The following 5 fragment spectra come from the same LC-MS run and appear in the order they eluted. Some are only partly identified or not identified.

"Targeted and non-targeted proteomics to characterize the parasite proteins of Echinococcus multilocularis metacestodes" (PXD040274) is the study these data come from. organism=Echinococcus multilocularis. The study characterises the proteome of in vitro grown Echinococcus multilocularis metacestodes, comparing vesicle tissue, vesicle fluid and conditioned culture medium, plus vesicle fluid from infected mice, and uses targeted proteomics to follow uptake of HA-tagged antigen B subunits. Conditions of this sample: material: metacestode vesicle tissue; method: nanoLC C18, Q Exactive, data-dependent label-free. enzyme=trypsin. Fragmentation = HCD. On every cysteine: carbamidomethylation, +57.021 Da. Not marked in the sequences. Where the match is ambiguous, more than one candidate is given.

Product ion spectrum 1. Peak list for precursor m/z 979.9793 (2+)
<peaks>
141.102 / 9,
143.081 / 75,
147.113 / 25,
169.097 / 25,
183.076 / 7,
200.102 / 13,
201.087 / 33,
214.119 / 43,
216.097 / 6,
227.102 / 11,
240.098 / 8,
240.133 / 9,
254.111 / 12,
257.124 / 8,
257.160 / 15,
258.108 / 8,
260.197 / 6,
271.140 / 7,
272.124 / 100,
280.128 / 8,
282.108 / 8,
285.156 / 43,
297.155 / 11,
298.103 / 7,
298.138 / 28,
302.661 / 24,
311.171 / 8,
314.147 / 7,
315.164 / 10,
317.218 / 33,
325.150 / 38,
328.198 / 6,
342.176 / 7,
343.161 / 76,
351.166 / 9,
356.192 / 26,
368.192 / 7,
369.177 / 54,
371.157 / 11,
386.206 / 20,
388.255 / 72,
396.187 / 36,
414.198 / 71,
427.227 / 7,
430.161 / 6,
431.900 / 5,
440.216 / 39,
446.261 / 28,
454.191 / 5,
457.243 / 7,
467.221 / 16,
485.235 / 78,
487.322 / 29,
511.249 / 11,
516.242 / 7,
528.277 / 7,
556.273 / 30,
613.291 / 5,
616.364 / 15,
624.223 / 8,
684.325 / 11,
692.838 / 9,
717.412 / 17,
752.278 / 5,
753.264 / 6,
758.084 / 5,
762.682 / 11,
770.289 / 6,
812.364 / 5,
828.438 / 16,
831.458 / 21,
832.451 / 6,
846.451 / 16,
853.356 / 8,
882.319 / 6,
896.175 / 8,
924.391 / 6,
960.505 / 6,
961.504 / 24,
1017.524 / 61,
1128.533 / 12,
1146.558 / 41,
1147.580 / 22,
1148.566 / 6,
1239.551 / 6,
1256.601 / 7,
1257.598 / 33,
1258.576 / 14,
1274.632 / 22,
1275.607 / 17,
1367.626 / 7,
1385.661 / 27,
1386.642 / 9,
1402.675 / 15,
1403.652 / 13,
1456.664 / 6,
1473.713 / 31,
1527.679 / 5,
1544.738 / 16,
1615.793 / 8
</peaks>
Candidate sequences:
#1 AAEAAAAQQEGENTEVAGLK at M+1 [very strong]
Explained intensity: 67%
Taxon: Echinococcus multilocularis
Neutral mass: 1957.944 Da (M+1 peak)
Fragment matches:
b(2): 143.081
y(1): 147.113
internal AE-H2O: 183.076
internal AQ: 200.102
internal AE: 201.087
internal AAA: 214.119
internal NT: 216.097
internal QE-H2O: 240.098
b(3)-H2O: 254.111
internal QQ: 257.124
internal QE: 258.108
y(2): 260.197
internal AAQ: 271.140
b(3): 272.124
internal AAAA: 285.156
a(4): 315.164
y(3): 317.218
b(4)-H2O: 325.150
internal AAAQ: 342.176
b(4): 343.161
a(5): 386.206
y(4): 388.255
b(5)-H2O: 396.187
b(5): 414.198
a(6): 457.243
b(6)-H2O: 467.221
b(6): 485.235
y(5): 487.322
a(7): 528.277
b(7): 556.273
y(6): 616.364
b(8): 684.325
y(13)-H2O++: 692.838
y(7): 717.412
y(8): 831.458
y(9): 960.505
y(9) 13C: 961.504
y(10): 1017.524
y(11): 1146.558
y(12)-H2O: 1256.601
y(12)-NH3: 1257.598
y(12): 1274.632
y(13)-NH3: 1385.661
y(13): 1402.675
y(14): 1473.713
y(15): 1544.738
y(16): 1615.793

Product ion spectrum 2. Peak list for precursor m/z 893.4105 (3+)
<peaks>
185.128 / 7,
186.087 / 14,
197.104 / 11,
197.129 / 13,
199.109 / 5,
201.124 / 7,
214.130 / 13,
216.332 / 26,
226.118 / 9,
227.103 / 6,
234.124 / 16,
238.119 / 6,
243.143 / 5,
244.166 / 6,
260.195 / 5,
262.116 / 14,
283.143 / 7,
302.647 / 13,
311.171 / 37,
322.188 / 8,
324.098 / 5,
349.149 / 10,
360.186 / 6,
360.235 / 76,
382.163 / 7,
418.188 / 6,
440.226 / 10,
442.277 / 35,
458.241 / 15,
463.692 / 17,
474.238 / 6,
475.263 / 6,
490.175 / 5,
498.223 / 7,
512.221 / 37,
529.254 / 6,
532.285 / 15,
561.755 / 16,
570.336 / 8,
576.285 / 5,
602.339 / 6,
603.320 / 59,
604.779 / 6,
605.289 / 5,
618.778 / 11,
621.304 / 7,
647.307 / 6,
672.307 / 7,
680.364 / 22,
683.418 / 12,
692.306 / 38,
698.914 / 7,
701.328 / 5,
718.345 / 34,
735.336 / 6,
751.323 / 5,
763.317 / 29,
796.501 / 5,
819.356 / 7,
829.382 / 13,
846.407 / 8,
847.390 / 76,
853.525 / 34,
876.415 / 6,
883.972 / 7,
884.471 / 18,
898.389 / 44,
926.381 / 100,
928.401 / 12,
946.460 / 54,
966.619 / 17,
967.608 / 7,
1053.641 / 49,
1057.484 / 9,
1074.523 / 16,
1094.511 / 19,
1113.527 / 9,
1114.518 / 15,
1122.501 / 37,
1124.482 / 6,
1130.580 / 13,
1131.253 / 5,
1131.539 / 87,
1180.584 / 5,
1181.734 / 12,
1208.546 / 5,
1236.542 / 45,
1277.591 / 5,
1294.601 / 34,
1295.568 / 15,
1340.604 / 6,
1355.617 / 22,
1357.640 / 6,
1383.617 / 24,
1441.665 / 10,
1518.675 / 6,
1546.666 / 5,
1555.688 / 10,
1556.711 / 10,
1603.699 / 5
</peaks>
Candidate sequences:
#1 GRPEYCYPVNFYGQVEDAGN(deam)GKR at M+1 [strong]
Explained intensity: 70%
Neutral mass: 2677.210 Da (M+1 peak)
Fragment matches:
internal GQ: 186.087
b(2)-NH3: 197.104
internal PV: 197.129
internal PE-CO: 199.109
b(2): 214.130
internal PE: 227.103
internal NF-CO: 234.124
internal NF: 262.116
internal PVN: 311.171
internal YC: 324.098
internal YGQ: 349.149
y(3): 360.235
b(6)++: 382.163
b(4): 440.226
y(4)-NH3: 458.241
b(7)++: 463.692
internal YPVN: 474.238
y(4): 475.263
b(8)++: 512.221
y(10)-NH3++: 529.254
y(5): 532.285
b(9)++: 561.755
y(6): 603.320
b(10)++: 618.778
internal PVNFY: 621.304
b(11)++: 692.306
y(7)-NH3: 701.328
y(7): 718.345
b(6): 763.317
y(8)-H2O: 829.382
y(8): 847.390
y(16)++: 876.415
a(7): 898.389
b(7): 926.381
y(9): 946.460
y(10)-NH3: 1057.484
y(10): 1074.523
a(9): 1094.511
y(11)-H2O: 1113.527
y(11)-NH3: 1114.518
b(9): 1122.501
y(11): 1131.539
a(10): 1208.546
b(10): 1236.542
y(12)-NH3: 1277.591
y(12): 1294.601
a(11): 1355.617
b(11): 1383.617
y(13): 1441.665
a(12): 1518.675
b(12): 1546.666
b(13): 1603.699

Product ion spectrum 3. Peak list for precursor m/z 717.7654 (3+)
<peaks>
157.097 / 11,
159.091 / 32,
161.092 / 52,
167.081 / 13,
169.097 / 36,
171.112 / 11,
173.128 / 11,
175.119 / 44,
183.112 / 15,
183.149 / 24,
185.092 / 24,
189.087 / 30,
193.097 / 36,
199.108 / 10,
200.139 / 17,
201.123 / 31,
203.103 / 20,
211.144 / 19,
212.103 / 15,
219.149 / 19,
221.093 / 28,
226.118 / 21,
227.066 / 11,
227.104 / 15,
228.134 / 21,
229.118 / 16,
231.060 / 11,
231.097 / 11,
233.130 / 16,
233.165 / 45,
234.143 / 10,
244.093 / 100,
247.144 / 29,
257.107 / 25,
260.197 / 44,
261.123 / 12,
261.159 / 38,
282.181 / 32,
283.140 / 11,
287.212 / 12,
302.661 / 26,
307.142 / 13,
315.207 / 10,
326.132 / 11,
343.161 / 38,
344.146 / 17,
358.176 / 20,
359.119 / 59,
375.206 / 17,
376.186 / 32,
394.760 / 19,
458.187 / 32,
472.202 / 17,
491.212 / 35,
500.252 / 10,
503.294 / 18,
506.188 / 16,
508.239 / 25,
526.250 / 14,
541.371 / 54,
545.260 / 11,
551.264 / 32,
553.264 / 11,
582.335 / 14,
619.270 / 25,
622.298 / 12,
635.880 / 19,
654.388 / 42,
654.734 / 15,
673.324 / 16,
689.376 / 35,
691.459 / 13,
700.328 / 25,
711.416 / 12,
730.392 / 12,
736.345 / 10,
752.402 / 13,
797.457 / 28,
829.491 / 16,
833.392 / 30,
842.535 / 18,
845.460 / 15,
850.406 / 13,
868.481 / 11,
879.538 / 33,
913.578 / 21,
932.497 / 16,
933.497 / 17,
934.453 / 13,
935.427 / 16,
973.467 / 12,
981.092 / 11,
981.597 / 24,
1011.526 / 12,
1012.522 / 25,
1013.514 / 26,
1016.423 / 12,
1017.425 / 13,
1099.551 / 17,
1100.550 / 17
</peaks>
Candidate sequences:
#1 TSPLVRPKPPYATSIPAILK at M+2 [weak]
Neutral mass: 2150.274 Da (M+2 peak)
Fragment matches:
a(2): 161.092
b(2): 189.087
y(2): 260.197
y(5): 541.371
y(12)++: 635.880
b(6): 654.388
prec-NH3+++: 711.416
y(8): 842.535
b(8): 879.538
y(9): 913.578
y(18)++: 981.092
y(18)++ 13C: 981.597

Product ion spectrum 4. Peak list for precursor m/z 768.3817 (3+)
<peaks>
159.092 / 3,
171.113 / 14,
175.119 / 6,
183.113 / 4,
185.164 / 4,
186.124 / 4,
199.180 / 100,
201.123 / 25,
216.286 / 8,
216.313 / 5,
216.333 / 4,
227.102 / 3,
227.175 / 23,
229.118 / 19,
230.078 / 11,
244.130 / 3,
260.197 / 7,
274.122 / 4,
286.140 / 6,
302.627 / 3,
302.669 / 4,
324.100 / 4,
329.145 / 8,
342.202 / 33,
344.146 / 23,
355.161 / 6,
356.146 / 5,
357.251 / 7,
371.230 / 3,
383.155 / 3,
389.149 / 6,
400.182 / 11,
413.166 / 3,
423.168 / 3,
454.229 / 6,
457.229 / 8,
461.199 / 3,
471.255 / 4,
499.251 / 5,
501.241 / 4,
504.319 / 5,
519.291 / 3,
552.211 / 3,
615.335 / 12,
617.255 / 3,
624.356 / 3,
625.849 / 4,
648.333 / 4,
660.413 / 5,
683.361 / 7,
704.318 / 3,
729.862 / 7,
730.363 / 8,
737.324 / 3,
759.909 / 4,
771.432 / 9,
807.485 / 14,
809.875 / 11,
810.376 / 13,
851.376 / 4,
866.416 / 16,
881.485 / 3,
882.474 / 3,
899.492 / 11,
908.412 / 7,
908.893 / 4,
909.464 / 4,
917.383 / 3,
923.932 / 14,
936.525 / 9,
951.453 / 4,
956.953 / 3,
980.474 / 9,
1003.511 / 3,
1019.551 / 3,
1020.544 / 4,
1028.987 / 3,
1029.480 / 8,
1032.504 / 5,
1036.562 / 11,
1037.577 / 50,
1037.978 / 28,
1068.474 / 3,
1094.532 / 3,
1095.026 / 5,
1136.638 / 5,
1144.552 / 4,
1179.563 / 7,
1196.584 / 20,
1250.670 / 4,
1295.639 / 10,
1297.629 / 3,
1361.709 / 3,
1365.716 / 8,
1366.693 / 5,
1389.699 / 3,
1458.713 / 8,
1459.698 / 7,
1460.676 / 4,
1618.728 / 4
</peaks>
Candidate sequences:
#1 LIDLDLCYVCHQRPEELK at M+2 [strong]
Explained intensity: 59%
Taxon: Echinococcus multilocularis
Neutral mass: 2302.123 Da (M+2 peak)
Fragment matches:
a(2): 199.180
internal ID-CO: 201.123
internal PE: 227.102
b(2): 227.175
internal ID: 229.118
y(2): 260.197
internal LC: 274.122
internal CY: 324.100
b(3): 342.202
internal DLD: 344.146
internal PEE: 356.146
y(3)-H2O: 371.230
internal DLC: 389.149
internal CYV: 423.168
internal IDLD: 457.229
internal DLCY: 552.211
y(5): 615.335
y(10)++: 648.333
y(11)++: 729.862
y(11)++ 13C: 730.363
y(6): 771.432
y(12)++: 809.875
y(12)++ 13C: 810.376
y(13)++: 866.416
y(7)-H2O: 881.485
y(7)-NH3: 882.474
y(7): 899.492
y(14)++: 923.932
b(15)++: 956.953
y(15)++: 980.474
y(16)-H2O++: 1028.987
y(16)-NH3++: 1029.480
y(8): 1036.562
y(16)++: 1037.978
y(17)++: 1094.532
y(17)++ 13C: 1095.026
y(9)-NH3: 1179.563
y(9): 1196.584
y(10): 1295.639
y(11): 1458.713
y(12): 1618.728

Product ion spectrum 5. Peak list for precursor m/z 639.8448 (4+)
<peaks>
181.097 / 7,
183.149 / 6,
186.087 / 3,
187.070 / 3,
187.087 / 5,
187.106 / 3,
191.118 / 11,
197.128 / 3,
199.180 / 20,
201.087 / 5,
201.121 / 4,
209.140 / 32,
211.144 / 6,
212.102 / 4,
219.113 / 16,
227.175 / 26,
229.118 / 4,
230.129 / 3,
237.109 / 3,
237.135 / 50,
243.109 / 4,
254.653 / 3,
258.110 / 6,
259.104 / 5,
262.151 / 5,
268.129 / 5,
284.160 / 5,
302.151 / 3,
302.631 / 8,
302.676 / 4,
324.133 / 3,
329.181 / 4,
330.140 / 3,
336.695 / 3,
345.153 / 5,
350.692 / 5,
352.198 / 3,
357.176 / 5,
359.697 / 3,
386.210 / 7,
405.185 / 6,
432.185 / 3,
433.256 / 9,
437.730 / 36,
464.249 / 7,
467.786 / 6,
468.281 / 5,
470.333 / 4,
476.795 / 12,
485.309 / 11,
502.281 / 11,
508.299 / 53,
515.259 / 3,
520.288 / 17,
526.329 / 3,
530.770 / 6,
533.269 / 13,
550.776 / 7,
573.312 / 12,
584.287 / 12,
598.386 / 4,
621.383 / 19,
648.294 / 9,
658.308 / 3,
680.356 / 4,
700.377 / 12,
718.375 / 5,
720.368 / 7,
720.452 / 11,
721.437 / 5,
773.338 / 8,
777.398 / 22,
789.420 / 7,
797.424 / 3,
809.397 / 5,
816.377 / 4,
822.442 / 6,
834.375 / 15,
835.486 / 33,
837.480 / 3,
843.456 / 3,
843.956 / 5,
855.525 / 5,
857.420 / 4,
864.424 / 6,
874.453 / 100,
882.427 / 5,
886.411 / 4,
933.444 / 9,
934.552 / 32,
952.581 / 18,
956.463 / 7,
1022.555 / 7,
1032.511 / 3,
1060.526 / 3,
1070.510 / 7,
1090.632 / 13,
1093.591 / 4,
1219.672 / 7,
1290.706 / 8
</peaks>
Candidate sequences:
#1 HVPVSPTASGNAFAEGVVDVLPVHR at M+1 [strong]
Explained intensity: 39%
Taxon: Echinococcus multilocularis
Neutral mass: 2555.350 Da (M+1 peak)
Fragment matches:
a(2): 209.140
b(2): 237.135
internal GNA: 243.109
y(4)++: 254.653
internal AEG: 258.110
internal SGN: 259.104
internal PVS: 284.160
internal ASGN: 330.140
b(7)-H2O++: 350.692
internal SPTA: 357.176
b(7)++: 359.697
b(8)-H2O++: 386.210
b(4): 433.256
y(8)++: 467.786
b(5)-H2O: 502.281
y(4): 508.299
b(11)-H2O++: 515.259
b(5): 520.288
b(12)-H2O++: 550.776
y(5): 621.383
b(7)-H2O: 700.377
b(7): 718.375
y(6): 720.452
b(8): 789.420
y(7): 835.486
y(8): 934.552
y(10): 1090.632
y(11): 1219.672
y(12): 1290.706